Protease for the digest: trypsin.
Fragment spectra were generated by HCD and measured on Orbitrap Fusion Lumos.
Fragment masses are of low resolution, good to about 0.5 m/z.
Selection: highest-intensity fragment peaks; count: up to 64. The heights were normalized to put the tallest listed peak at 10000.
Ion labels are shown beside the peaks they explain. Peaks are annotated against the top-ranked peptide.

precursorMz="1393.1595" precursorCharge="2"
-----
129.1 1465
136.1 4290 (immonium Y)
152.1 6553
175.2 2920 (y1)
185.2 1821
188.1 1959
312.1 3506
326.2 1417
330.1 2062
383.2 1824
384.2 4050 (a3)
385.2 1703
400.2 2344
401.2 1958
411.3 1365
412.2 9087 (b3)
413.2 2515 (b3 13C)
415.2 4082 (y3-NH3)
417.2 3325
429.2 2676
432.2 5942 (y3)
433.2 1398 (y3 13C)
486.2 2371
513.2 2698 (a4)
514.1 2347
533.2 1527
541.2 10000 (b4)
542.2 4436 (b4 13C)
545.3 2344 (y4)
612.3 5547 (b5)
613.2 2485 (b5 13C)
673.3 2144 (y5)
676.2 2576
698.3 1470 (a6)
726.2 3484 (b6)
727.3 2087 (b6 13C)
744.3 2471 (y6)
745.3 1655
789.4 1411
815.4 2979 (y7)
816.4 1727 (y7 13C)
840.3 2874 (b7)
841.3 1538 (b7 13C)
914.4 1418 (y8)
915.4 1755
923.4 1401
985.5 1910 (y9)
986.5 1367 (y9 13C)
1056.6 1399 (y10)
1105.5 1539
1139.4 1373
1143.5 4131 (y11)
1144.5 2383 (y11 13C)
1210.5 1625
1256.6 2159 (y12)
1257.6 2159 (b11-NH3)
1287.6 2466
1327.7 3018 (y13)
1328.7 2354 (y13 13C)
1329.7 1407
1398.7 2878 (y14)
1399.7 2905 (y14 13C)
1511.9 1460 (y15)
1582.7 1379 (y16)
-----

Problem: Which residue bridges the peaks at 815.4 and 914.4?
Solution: With a residue mass of 99.1, valine (V) matches the gap of 99.0.

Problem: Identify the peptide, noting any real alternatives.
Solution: (-17.03)-QYHEANNM(+15.99)TDALAALSAAVAAQLPC(+57.02)R, probability 99%

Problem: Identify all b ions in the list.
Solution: b3, b4, b5, b6 and b7.

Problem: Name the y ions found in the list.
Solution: y1, y3, y4, y5, y6, y7, y8, y9, y10, y11, y12, y13, y14, y15 and y16.

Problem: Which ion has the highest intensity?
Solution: Ion: b4. m/z: 541.2. Corresponds to the first 4 residues (QYHE), charge 1+.